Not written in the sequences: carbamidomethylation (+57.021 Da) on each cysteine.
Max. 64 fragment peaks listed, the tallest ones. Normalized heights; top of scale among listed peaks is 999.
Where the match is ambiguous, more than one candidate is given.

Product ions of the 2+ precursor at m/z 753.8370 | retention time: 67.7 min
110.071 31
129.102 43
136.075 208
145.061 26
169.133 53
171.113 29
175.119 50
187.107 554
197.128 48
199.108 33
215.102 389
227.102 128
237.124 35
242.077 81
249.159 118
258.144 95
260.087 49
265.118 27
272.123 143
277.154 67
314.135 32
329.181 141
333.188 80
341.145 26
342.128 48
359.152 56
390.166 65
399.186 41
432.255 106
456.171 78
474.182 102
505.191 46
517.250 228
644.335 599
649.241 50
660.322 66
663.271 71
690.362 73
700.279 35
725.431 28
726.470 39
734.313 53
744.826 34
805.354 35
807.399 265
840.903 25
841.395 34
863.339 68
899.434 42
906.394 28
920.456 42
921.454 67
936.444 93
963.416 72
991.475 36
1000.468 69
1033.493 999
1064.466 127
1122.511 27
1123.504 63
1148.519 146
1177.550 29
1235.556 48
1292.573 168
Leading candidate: DVGSDPEYPDVSAR
Assignment confidence: 0.99
Close rivals: n/a
Formula: C63H95N17O26
Monoisotopic mass: 1505.6634 Da
Error: -2.6 ppm
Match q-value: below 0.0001
Labelled peaks:
136.08 → immonium Y
175.12 → y1
187.11 → a2
199.11 → int(PE-CO)
215.10 → b2
227.10 → int(PE)
242.08 → int(GSD-H2O)
260.09 → int(GSD)
272.12 → b3
333.19 → y3
341.15 → b4-H2O
342.13 → int(DPE)
359.15 → b4
390.17 → int(PEY)
399.19 → int(PDVS)
432.26 → y4
456.17 → b5-H2O
474.18 → b5
505.19 → int(DPEY)
517.25 → y9++
644.34 → y6
700.28 → b7
744.83 → prec-H2O++
807.40 → y7
863.34 → b8
936.44 → y8
1033.49 → y9
1148.52 → y10
1235.56 → y11
1292.57 → y12
Further peaks fit a co-eluting peptide: SGLAITGTAAPDEM[Oxidation]R/2 at m/z 753.37, with b2 145.06, b3 258.14, b4 329.18, y5 663.27, y6 734.31, y7 805.35, y8 906.39, y9 963.42, y10 1064.47, y11 1177.55

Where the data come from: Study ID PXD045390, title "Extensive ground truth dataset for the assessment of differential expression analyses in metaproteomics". The protease here was trypsin. Acquired on Orbitrap Exploris 480 with HCD.